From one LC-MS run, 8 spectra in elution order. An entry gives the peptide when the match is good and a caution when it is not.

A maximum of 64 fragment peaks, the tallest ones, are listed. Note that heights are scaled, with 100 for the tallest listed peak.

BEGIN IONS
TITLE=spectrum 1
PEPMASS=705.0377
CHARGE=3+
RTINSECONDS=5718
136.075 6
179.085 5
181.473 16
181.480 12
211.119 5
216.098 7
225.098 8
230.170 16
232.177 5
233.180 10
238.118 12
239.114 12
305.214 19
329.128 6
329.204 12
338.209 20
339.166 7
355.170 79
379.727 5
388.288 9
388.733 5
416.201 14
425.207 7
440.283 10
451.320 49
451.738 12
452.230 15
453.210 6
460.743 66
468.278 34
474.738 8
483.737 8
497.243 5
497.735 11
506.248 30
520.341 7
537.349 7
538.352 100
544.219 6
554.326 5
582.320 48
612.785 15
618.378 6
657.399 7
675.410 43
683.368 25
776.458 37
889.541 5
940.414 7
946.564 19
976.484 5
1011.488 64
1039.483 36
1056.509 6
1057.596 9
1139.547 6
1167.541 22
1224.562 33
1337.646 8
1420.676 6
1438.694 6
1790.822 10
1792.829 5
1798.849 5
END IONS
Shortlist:
#1 (+304.21)-YNTD(-18.01)C(+57.02)VQGLTHSK(+304.21) [very likely, 85%]
Theoretical neutral mass: 2112.0919 Da
Matched peaks:
136.08 → immonium Y
211.12 → int TH-28
216.10 → int NT
225.10 → int HS
239.11 → int TH
305.21 → cleaved tag
329.20 → y3-18(2+)
338.21 → y3(2+)
379.73 → y4-18(2+)
388.73 → y4(2+)
440.28 → a1
451.32 → y1
468.28 → b1
520.34 → y2-18
538.35 → y2
554.33 → a2
582.32 → b2
657.40 → y3-18
675.41 → y3
683.37 → b3
776.46 → y4
889.54 → y5
940.41 → b5
946.56 → y6
1011.49 → a6
1039.48 → b6
1057.60 → y7-17
1139.55 → a7
1167.54 → b7
1224.56 → b8
1337.65 → b9
1420.68 → b10-18
1438.69 → b10

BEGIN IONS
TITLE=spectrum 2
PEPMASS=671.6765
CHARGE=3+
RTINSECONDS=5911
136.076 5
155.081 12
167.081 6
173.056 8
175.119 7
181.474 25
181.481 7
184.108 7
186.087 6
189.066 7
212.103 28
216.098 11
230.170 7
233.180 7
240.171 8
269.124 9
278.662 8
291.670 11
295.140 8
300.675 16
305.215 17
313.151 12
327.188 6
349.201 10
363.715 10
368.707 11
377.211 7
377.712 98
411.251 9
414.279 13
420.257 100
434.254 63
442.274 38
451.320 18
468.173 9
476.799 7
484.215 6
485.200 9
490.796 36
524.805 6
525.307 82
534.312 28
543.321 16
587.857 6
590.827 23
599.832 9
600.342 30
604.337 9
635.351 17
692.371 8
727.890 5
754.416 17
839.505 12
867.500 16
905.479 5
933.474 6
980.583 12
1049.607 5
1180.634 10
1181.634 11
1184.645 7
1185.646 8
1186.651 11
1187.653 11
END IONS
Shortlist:
#1 (+304.21)-HTGPGILSMANAGPNTNG [near certain, 99%]
Theoretical neutral mass: 2012.0070 Da
Matched peaks:
155.08 → int GP
173.06 → y2-17
184.11 → int PN-28
186.09 → int AN
212.10 → int PN
216.10 → int NT
269.12 → int GPN
291.67 → b3-18(2+)
295.14 → int PNT-18
300.68 → b3(2+)
305.22 → cleaved tag
313.15 → int PNT
349.20 → b4(2+)
368.71 → b5-18(2+)
377.71 → b5(2+)
414.28 → a1
434.25 → b6(2+)
442.27 → b1
484.22 → y5-18
485.20 → y5-17
490.80 → b7(2+)
525.31 → b2-18
534.31 → b8(2+)
543.32 → b2
590.83 → b9-18(2+)
599.83 → b9(2+)
600.34 → b3
635.35 → b10(2+)
692.37 → b11(2+)
727.89 → b12(2+)
754.42 → b5
839.51 → a6
867.50 → b6
980.58 → b7
1049.61 → b8-18

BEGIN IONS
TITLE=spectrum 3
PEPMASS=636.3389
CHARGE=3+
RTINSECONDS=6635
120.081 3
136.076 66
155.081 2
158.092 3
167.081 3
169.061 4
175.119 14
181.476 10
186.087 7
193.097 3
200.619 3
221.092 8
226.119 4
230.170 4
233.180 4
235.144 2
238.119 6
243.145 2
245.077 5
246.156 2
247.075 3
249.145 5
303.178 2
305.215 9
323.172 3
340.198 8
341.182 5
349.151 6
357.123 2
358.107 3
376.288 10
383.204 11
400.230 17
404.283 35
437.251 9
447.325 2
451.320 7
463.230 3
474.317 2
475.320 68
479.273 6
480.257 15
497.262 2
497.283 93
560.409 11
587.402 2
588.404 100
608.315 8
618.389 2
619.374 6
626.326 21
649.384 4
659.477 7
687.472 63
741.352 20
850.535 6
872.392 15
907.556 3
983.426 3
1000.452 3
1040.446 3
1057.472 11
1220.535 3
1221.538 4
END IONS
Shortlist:
#1 (+304.21)-VALVYGQMN(+0.98)EPPGAR [near certain, 99%]
Theoretical neutral mass: 1905.9943 Da
Matched peaks:
136.08 → immonium Y
155.08 → int PG
158.09 → y1-17
175.12 → y1
186.09 → int GQ
193.10 → int YG-28
200.62 → y4(2+)
221.09 → int YG
226.12 → int PGA
245.08 → int N(+0.98)E
246.16 → y2
247.08 → int MN(+0.98)
249.15 → y5(2+)
303.18 → y3
305.22 → cleaved tag
323.17 → int PPGA
349.15 → int YGQ
376.29 → a1
383.20 → y4-17
400.23 → y4
404.28 → b1
447.33 → a2
475.32 → b2
480.26 → y5-17
497.28 → y5
560.41 → a3
588.40 → b3
608.32 → y6-18
626.33 → y6
659.48 → a4
687.47 → b4
741.35 → y7
850.54 → b5
872.39 → y8
907.56 → b6
983.43 → y9-17
1000.45 → y9
1040.45 → y10-17
1057.47 → y10
1220.54 → y11
1221.54 → y11 13C

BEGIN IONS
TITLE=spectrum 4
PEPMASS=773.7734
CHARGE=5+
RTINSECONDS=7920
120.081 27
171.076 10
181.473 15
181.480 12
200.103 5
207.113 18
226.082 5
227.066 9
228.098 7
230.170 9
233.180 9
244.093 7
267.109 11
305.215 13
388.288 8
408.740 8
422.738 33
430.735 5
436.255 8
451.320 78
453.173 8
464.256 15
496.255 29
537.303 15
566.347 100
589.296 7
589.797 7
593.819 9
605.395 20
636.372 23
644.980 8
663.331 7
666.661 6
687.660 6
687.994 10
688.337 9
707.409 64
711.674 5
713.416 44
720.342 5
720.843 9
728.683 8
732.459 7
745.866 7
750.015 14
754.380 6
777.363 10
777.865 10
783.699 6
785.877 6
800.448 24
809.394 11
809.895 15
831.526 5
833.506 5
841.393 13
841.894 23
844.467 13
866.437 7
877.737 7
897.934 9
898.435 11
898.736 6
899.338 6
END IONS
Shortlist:
#1 (+304.21)-MTVAHM(+15.99)WFDNQIHEADTTENQSGVSFDK(+304.21) picked at isotope +2 [very likely, 95%]
Theoretical neutral mass: 3861.8224 Da
Matched peaks:
120.08 → immonium F
226.08 → int EN-18
244.09 → int EN
267.11 → int HE
305.22 → cleaved tag
422.74 → b5(2+)
436.26 → b1
451.32 → y1
453.17 → int HEAD
496.26 → b6(2+)
537.30 → b2
566.35 → y2
589.30 → b7(2+)
589.80 → b7(2+) 13C
636.37 → b3
687.66 → b14(3+)
687.99 → b14(3+) 13C
707.41 → b4
713.42 → y3
720.34 → b9(2+)
720.84 → b9(2+) 13C
777.36 → b10(2+)
777.87 → b10(2+) 13C
800.45 → y4
841.39 → b11(2+)
841.89 → b11(2+) 13C
844.47 → b5
897.93 → b12(2+)
898.44 → b12(2+) 13C

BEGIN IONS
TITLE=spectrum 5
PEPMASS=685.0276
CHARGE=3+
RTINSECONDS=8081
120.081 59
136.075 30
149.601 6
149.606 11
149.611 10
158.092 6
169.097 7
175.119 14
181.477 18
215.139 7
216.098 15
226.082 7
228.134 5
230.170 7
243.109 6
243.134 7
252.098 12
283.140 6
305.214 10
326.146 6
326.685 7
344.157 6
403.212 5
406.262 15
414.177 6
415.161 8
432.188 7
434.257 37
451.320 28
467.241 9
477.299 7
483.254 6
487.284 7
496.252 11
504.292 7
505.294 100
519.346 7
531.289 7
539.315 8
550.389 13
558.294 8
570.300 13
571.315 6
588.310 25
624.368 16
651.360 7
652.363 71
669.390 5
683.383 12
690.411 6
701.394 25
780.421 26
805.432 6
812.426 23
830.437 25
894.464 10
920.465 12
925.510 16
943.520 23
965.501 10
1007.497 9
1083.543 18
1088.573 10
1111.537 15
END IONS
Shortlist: unassigned

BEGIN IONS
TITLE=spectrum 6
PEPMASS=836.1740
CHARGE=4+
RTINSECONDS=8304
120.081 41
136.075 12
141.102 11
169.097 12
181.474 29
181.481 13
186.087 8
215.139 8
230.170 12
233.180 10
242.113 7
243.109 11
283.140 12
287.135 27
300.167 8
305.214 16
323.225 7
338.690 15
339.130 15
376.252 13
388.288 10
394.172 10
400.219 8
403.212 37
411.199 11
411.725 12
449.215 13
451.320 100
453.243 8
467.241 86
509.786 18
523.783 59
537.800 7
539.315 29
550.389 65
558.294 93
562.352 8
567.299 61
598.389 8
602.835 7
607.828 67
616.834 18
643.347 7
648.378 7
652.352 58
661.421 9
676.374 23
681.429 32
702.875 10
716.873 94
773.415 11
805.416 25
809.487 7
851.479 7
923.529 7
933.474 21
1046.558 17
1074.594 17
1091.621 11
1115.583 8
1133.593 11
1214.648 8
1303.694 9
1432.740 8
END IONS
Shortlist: unidentified

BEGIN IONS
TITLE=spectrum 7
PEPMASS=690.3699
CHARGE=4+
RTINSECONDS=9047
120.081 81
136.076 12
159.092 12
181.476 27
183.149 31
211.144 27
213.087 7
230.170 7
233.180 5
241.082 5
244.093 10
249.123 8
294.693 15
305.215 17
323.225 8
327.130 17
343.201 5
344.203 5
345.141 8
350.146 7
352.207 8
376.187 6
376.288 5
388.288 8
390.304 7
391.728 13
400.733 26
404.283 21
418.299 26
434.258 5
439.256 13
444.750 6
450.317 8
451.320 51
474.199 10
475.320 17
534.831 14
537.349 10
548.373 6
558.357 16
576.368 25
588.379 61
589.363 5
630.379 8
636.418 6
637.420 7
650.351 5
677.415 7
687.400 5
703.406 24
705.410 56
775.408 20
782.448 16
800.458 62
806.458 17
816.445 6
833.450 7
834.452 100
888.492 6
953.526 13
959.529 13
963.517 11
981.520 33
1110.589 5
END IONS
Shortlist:
#1 (+304.21)-LGTEEFPLIDQTFYPN(+0.98)HK(+304.21) [near certain, 99%]
Theoretical neutral mass: 2757.4511 Da
Matched peaks:
120.08 → immonium F
136.08 → immonium Y
183.15 → int PL-28
211.14 → int PL
213.09 → int PN(+0.98)
244.09 → int DQ
249.12 → int TF
294.69 → y2(2+)
305.22 → cleaved tag
327.13 → int DQT-18
345.14 → int DQT
350.15 → int PN(+0.98)H
352.21 → y3(2+)
390.30 → a1
400.73 → y4(2+)
418.30 → b1
439.26 → int PLID
451.32 → y1
475.32 → b2
548.37 → a3
558.36 → b3-18
576.37 → b3
588.38 → y2
677.42 → a4
687.40 → b4-18
703.41 → y3
705.41 → b4
775.41 → y10-18(2+)
782.45 → y4-18
800.46 → y4
806.46 → a5
816.45 → b5-18
834.45 → b5
953.53 → a6
963.52 → y5
981.52 → b6
1110.59 → y6

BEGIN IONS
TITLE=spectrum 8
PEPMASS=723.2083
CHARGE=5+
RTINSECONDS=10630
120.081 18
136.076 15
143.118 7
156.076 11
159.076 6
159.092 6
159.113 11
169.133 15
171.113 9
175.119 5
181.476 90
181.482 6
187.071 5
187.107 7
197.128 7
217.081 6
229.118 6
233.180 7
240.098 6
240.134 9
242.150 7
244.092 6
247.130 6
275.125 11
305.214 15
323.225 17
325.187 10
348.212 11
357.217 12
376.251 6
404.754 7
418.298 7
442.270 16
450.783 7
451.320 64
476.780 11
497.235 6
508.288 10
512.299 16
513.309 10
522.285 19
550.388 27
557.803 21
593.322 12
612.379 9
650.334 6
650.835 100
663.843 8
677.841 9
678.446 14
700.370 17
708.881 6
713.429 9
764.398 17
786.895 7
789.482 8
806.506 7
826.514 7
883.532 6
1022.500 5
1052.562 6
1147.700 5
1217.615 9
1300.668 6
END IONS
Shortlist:
#1 (+304.21)-AHVTLGC(+57.02)AADVQPVQTGLDLLDILQQVK(+304.21) picked at isotope +1 [near certain, 99%]
Theoretical neutral mass: 3610.0049 Da
Taxon: Mus musculus
Matched peaks:
143.12 → int LG-28
159.08 → int TG
169.13 → int PV-28
171.11 → int LG
187.07 → int AD
197.13 → int PV
229.12 → int LD
242.15 → int LQ
305.21 → cleaved tag
325.19 → int VQP
348.21 → b4-18(2+)
357.22 → b4(2+)
376.25 → b1
404.75 → b5-18(2+)
442.27 → b6(2+)
451.32 → y1
513.31 → b2
522.29 → b7(2+)
550.39 → y2
557.80 → b8(2+)
593.32 → b9(2+)
612.38 → b3
650.84 → b10(2+)
678.45 → y3
700.37 → b11(2+)
713.43 → b4
764.40 → b12(2+)
789.48 → y4-17
806.51 → y4
826.51 → b5
883.53 → b6
1147.70 → y7
1300.67 → b10

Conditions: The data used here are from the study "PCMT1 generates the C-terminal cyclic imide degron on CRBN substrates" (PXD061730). Species listed for the study: Homo sapiens and Mus musculus. Conditions of this sample: run type: fraction series; material: hippocampus; tmt channels: wild type and Crbn knockout mice (4 each); fraction: 10. Cleaved with trypsin. Setup: Orbitrap Eclipse, HCD.